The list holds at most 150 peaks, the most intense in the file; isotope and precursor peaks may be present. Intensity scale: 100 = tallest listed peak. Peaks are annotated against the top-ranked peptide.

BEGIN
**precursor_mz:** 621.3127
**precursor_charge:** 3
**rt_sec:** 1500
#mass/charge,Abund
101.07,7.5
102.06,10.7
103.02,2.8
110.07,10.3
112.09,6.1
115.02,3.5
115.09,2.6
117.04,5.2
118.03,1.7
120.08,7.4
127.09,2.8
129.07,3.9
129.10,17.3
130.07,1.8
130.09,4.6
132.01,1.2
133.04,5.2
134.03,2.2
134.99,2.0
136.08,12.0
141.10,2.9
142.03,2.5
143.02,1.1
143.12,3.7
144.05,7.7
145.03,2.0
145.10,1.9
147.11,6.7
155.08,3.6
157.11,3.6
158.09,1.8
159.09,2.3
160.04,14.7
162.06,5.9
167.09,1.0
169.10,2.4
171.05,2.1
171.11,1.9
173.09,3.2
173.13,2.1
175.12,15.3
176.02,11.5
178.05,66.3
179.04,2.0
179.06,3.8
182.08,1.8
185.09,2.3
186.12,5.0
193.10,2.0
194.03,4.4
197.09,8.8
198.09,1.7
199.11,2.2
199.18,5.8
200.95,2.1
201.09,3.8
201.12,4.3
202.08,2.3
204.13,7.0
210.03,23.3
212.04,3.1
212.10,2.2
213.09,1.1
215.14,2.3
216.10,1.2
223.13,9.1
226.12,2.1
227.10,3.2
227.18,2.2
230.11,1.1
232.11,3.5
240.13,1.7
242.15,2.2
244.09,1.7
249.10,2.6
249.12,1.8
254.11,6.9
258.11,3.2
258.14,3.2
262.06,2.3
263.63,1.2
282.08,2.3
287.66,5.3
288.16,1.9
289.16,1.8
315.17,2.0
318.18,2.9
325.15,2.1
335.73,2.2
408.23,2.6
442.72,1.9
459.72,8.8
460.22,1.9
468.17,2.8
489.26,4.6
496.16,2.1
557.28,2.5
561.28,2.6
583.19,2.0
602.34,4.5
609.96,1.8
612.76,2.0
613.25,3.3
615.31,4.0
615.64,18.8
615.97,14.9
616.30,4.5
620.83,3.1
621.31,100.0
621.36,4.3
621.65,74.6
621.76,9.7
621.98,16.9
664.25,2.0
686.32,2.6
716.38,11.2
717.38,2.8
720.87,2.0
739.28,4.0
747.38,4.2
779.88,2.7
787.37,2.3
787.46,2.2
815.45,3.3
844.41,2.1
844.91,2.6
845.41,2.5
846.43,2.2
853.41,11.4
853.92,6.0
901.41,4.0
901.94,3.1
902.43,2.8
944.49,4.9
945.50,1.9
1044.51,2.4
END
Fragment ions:
| m/z | ion |
|---|---|
| 175.12 | y1 |
| 223.13 | y3²⁺ |
| 287.66 | y4²⁺ |
| 459.72 | y7²⁺ |
| 779.88 | y13²⁺ |
| 853.41 | y14²⁺ |
| 489.26 | b4 |
| 602.34 | b5 |
| 716.38 | b6 |
| 815.45 | b7 |
| 408.23 | b7²⁺ |
| 944.49 | b8 |
| 844.41 | b14²⁺ |
| 157.11 | y1-H2O |
| 158.09 | y1-NH3 |
| 557.28 | y4-NH3 |
| 686.32 | y5-NH3 |
| 787.37 | y6-NH3 |
| 901.41 | y7-NH3 |
| 844.91 | y14-NH3²⁺ |
| 787.46 | a7 |
| 615.31 | precursor-H2O³⁺ |
| 615.64 | precursor-NH3³⁺ |
| 621.31 | precursor³⁺ |
| 101.07 | imm Q |
| 102.06 | imm E |
| 112.09 | imm R-NH3 |
| 120.08 | imm F |
| 288.16 | y4²⁺ 13C |
| 460.22 | y7²⁺ 13C |
| 615.97 | precursor-NH3³⁺ 13C |
| 616.30 | precursor-NH3³⁺ 13C2 |
| 621.65 | precursor³⁺ 13C |
| 621.98 | precursor³⁺ 13C2 |
| 717.38 | b6 13C |
| 845.41 | y14-NH3²⁺ 13C |
| 853.92 | y14²⁺ 13C |
| 945.50 | b8 13C |
Proposed sequence: RFQGINVENTEENRR (0.99)
Elemental formula: C76H124N28O27; Bonds covered: 10 of 14; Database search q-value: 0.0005; Measured neutral mass: 1860.916 Da; Order not shown by the fragments: Q3-G4, N9-E11, N13-R14

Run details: The biological source of the sample is Macrostomum lignano. Sample details: strain: DV1; material: adhesive footprints. Proteins were digested with trypsin. Which instrument and fragmentation? Q Exactive and HCD.